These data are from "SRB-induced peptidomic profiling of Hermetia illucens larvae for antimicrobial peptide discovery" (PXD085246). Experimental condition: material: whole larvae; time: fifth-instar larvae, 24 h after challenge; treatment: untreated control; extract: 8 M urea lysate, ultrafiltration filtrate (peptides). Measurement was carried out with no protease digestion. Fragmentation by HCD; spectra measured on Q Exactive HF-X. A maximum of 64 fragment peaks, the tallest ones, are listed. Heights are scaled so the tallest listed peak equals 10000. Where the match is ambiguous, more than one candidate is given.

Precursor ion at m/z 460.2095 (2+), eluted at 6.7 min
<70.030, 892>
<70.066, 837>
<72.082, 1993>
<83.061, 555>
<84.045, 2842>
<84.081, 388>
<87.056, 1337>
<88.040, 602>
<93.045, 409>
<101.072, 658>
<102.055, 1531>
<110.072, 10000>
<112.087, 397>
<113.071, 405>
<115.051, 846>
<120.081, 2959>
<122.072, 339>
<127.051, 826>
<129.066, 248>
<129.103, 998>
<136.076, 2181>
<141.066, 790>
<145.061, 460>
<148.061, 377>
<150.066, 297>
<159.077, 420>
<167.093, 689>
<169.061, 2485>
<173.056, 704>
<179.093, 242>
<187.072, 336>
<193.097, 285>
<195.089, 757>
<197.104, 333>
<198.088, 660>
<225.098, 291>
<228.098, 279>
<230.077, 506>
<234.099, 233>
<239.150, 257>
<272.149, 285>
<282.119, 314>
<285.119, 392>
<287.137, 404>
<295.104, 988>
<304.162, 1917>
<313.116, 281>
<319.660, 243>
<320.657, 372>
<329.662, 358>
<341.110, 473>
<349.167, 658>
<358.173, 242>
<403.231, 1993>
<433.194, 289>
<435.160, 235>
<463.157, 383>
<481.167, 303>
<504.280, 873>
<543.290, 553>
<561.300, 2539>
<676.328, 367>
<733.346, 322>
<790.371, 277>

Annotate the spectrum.
m/z 148.061: y(1) +E
m/z 304.162: y(2) +R
m/z 403.231: y(3) +V
m/z 504.280: y(4) +T
m/z 561.300: y(5) +G
m/z 676.328: y(6) +D
m/z 733.346: y(7) +G
m/z 790.371: y(8) +G
m/z 187.072: b(2) +EG
m/z 287.137: y(2)-NH3
m/z 543.290: y(5)-H2O
m/z 272.149: y(5)-H2O^2
m/z 329.662: y(6)-H2O^2
m/z 358.173: y(7)-H2O^2
m/z 169.061: b(2)-H2O
m/z 341.110: b(4)-H2O
m/z 102.055: a(1)
m/z 159.077: a(2)
m/z 230.077: internal GGD
m/z 72.082: imm V
m/z 84.045: imm E-H2O
m/z 88.040: imm D
m/z 112.087: imm R-NH3

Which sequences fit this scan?
EGGDGTVRE, 99%